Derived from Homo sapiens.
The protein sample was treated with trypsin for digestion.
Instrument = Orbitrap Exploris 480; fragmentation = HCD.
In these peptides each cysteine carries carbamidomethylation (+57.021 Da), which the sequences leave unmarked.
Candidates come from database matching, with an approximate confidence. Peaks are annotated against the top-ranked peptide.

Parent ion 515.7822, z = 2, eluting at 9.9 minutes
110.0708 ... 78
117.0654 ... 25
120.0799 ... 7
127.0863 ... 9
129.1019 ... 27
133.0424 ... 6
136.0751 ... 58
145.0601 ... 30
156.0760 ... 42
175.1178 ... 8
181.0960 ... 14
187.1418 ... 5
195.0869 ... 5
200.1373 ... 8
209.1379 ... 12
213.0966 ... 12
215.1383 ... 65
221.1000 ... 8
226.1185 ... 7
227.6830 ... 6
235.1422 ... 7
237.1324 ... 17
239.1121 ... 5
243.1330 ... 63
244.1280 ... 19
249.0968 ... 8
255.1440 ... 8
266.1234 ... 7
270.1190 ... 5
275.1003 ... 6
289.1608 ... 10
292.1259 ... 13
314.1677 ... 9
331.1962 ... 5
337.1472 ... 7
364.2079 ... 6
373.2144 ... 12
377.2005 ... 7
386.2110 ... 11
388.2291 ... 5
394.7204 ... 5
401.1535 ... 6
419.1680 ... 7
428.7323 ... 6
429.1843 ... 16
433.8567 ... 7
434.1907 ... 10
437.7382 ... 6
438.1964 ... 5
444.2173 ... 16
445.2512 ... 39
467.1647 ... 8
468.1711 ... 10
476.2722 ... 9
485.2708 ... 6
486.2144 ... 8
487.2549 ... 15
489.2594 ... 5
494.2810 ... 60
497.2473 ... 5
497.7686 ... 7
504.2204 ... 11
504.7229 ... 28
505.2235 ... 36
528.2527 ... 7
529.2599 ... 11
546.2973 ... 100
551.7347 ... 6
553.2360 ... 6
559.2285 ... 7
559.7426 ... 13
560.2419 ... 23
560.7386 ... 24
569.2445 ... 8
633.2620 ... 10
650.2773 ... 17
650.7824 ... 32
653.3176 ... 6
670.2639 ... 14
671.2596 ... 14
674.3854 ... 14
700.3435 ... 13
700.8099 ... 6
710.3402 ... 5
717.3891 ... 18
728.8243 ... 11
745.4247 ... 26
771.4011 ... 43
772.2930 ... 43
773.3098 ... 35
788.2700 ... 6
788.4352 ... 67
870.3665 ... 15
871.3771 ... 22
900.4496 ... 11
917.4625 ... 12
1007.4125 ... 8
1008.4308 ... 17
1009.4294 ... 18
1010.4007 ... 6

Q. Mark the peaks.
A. 175.1178 y1+ +R; 289.1608 y2+ +N; 388.2291 y3+ +V; 445.2512 y4+ +G; 546.2973 y5+ +T; 717.3891 y6+ +K[+43.0058]; 788.4352 y7+ +A; 394.7204 y7++; 243.1330 b2+ +LE; 314.1677 b3+ +A; 485.2708 b4+ +K[+43.0058]; 428.7323 b8++; 771.4011 y7-NH3+; 386.2110 y7-NH3++; 900.4496 y8-NH3+; 215.1383 a2+

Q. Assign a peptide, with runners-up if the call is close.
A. LEAK[+43.0058]TGVNR 90%

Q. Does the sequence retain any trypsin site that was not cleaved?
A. It has none.

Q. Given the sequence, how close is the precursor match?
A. The error is -6.7 ppm relative to the theoretical m/z of 515.7856.

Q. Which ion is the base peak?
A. m/z 546.2973 corresponds to y5+, i.e. the last 5 residues (TGVNR), charge 1+.

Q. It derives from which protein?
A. Receptor expression-enhancing protein 5 (REEP5, Q00765), residues 26 to 34.